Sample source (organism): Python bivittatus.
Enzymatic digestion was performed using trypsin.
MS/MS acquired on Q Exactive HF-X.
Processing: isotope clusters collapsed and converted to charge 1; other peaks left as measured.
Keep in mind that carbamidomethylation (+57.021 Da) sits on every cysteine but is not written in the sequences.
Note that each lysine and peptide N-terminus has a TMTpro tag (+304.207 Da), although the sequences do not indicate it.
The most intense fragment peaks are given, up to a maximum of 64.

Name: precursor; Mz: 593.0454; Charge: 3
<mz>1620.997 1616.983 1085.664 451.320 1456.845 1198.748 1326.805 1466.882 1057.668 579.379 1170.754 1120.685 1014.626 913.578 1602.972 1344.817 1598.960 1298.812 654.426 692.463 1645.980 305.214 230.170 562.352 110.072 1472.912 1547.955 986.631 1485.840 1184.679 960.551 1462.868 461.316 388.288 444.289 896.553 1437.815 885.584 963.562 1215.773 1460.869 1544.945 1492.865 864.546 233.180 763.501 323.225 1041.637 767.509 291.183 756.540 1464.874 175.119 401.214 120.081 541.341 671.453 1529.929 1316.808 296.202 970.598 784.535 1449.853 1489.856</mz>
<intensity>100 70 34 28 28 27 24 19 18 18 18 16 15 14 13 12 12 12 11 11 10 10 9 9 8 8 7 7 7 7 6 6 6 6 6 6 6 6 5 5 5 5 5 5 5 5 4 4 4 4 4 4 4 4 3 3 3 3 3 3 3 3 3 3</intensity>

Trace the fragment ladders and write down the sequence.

The neutral mass of the precursor (m/z 593.0454, 3+) is 1776.114 Da.

y series, C-terminal residue first, counted from water plus a proton (19.018):
y1 451.320: +432.302 = K(+304.21)
y2 579.379: +128.059 = Q
y3 692.463: +113.084 = L/I
y4 763.501: +71.038 = A
y5 864.546: +101.045 = T
y? 1316.808: +452.262 = a gap, left open
Delta mass, final y ion to intact peptide (MH+): 460.31 = R with the terminal +304.21

For the b series, read from the N-terminus and start from a proton (1.007):
b1 461.316: +460.309 = R with the terminal +304.21
b3 671.453: +210.137 = tentatively L/I + P, order unknown
b4 784.535: +113.082 = L/I
b5 913.578: +129.043 = E
b6 1014.626: +101.048 = T
b7 1085.664: +71.038 = A
b8 1198.748: +113.084 = L/I
b9 1326.805: +128.057 = Q
Last b ion to whole peptide (MH+, less water): 432.31 = K(+304.21)

The steps fix R(210.137 Da)LETALQK, where a mass stands for residues that they leave open. Mass does not tell L from I, so L stands for either.

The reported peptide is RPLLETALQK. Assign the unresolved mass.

210.137 = PL (calculated 210.137)
Whole peptide: calculated 1776.112 Da, measured 1776.114.

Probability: 99%
Peak identities:
1085.664	b7
451.320	y1
1198.748	b8
1326.805	b9
1057.668	a7
579.379	y2
1170.754	a8
1014.626	b6
913.578	b5
1298.812	y9-H2O
654.426	b3-NH3
692.463	y3
305.214	cleaved tag
562.352	y2-NH3
986.631	a6
461.316	b1
896.553	b5-NH3
885.584	a5
864.546	y5
763.501	y4
767.509	b4-NH3
756.540	a4
541.341	b2-NH3
671.453	b3
1316.808	y9
784.535	b4